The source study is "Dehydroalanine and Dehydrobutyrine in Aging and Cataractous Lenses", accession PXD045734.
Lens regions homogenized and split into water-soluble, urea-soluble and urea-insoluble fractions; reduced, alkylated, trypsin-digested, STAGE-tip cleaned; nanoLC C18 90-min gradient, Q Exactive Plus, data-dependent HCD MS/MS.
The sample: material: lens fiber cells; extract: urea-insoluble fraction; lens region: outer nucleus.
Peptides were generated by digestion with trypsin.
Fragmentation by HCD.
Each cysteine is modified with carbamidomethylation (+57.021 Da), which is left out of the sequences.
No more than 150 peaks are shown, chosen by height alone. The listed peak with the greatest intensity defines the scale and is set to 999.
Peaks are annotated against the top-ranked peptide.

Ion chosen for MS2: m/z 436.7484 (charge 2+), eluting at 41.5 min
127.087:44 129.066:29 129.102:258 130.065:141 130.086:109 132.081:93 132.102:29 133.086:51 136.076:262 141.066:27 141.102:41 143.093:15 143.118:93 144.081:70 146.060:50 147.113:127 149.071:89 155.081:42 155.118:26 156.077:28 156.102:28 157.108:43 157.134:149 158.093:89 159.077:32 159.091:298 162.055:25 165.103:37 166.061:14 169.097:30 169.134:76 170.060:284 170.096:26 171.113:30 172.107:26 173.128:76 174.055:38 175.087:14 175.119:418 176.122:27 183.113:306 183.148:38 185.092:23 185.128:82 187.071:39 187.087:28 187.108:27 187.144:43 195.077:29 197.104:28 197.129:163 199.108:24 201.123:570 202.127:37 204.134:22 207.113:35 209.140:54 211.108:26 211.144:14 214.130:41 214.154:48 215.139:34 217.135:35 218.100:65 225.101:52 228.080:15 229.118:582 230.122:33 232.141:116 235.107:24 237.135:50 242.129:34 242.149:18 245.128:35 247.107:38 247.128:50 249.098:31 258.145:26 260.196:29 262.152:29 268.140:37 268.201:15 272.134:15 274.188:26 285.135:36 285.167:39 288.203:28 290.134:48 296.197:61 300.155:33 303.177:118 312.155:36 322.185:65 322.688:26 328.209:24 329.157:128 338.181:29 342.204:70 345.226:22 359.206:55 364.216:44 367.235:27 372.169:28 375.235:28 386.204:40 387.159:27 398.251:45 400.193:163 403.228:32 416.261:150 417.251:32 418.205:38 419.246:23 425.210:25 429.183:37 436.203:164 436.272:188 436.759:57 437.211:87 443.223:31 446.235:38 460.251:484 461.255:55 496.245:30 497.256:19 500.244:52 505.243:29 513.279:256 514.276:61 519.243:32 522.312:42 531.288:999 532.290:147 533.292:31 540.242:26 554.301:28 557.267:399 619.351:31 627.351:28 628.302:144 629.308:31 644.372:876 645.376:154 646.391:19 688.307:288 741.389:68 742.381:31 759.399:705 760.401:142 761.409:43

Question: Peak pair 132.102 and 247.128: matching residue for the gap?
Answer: Observed 115.026, residue mass 115.027, matched to aspartate (D).

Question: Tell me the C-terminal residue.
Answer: Leucine or isoleucine (L/I)

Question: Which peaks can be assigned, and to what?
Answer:
m/z 132.102: y1 +L
m/z 247.128: y2 +D
m/z 403.228: y3 +R
m/z 460.251: y4 +G
m/z 531.288: y5 +A
m/z 644.372: y6 +L
m/z 759.399: y7 +D
m/z 229.118: b2 +LD
m/z 342.204: b3 +L
m/z 741.389: b7
m/z 386.204: y3-NH3
m/z 443.223: y4-NH3
m/z 513.279: y5-H2O
m/z 627.351: y6-NH3
m/z 211.108: b2-H2O
m/z 201.123: a2
m/z 129.066: int(AG)
m/z 157.134: int(LA-CO)
m/z 185.128: int(LA)
m/z 214.130: int(GR)
m/z 242.149: int(LAG)
m/z 272.134: int(RD)
m/z 285.167: int(AGR)
m/z 300.155: int(DLA)
m/z 329.157: int(GRD)
m/z 398.251: int(LAGR)
m/z 400.193: int(AGRD)
m/z 202.127: a2 isotope
m/z 230.122: b2 isotope
m/z 461.255: y4 isotope
m/z 532.290: y5 isotope
m/z 533.292: y5 2nd isotope
m/z 645.376: y6 isotope
m/z 760.401: y7 isotope
m/z 761.409: y7 2nd isotope

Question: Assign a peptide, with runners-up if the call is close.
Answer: {"LDLAGRDL": 0.99}